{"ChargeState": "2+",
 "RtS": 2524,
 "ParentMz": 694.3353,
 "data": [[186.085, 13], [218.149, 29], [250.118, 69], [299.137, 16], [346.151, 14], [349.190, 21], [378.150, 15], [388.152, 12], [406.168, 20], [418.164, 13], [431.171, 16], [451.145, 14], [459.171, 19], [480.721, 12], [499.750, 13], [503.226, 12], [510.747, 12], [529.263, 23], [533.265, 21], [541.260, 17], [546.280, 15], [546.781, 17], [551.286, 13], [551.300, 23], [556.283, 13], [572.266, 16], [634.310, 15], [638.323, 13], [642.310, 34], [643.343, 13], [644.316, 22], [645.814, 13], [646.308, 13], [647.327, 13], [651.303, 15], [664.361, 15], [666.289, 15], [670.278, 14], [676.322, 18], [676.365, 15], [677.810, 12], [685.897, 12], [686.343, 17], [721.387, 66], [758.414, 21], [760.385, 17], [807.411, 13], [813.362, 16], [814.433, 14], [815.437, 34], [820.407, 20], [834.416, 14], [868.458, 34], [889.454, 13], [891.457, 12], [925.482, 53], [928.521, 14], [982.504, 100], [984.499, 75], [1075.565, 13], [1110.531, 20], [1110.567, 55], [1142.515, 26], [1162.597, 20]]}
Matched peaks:
y2	218.149
y3	349.190
y6	664.361
y7	721.387
y8	868.458
y9	925.482
y10	982.504
y11	1110.567
b3	406.168
y11-H2O++	546.781
a2	250.118
Candidate: NYQGGFGTTLMAK
ID confidence: secure
Close rivals: none close
Chemical formula: C61H94N16O19S | Precursor error: -3.0 ppm | From protein: 3-hydroxyisobutyrate dehydrogenase, mitochondrial (HIBADH, P31937) | Residues whose order the peaks leave open: N1-Y2, T8-L10, A12-K13

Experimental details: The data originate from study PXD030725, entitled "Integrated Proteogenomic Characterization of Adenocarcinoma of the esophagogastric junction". Species sampled: Homo sapiens. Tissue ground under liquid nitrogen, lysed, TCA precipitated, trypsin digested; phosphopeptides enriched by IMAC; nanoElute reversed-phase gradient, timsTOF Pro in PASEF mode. Conditions of this sample: material: esophagogastric junction tissue. Protease used: trypsin.